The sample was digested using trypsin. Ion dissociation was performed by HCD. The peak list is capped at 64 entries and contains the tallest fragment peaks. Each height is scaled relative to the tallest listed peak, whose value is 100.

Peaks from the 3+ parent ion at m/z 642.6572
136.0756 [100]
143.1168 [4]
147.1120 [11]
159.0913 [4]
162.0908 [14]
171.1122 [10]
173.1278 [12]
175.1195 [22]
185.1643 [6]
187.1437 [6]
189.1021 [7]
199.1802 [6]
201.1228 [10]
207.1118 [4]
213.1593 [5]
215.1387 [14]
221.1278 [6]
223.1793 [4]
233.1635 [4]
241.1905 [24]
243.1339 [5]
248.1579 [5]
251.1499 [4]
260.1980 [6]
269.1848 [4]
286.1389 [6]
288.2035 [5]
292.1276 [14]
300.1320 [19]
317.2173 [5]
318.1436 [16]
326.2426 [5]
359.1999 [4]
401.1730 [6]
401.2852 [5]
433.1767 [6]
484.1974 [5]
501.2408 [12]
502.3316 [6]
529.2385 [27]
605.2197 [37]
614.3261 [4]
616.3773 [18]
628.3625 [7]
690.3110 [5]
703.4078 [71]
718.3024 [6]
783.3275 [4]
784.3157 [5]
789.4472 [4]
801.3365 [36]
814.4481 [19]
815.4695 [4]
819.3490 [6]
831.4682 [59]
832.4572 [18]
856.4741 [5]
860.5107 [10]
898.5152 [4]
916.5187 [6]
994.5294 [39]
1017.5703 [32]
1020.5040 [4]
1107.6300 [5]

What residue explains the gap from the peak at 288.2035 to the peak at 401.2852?
The difference is 113.0817, which corresponds to leucine or isoleucine (L/I), residue mass 113.0841.

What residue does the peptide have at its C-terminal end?
R = arginine.

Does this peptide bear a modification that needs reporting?
Yes, the peptide carries acetylation on the N-terminus.

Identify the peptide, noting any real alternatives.
(ac)-FQDGDLTLYQSNTILR (very strong)

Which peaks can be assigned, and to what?
136.0756: imm(Y), 162.0908: a(1), 175.1195: y(1), 187.1437: internal-LT-28, 215.1387: internal-LT, 286.1389: internal-GDL, 288.2035: y(2), 292.1276: internal-YQ, 300.1320: b(2)-18, 318.1436: b(2), 401.2852: y(3), 433.1767: b(3), 502.3316: y(4), 605.2197: b(5), 616.3773: y(5), 690.3110: a(6), 703.4078: y(6), 718.3024: b(6), 801.3365: b(7)-18, 814.4481: y(7)-17, 819.3490: b(7), 831.4682: y(7), 994.5294: y(8), 1107.6300: y(9)

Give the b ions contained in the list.
b2, b3, b5, b6 and b7.

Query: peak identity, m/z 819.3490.
m/z 819.3490, ion b(7), the first 7 residues (FQDGDLT), charge 1+.

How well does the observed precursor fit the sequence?
We calculate m/z 642.6583, so the error is -1.7 ppm.

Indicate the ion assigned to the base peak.
m/z 136.0756 represents imm(Y), namely the immonium ion of tyrosine.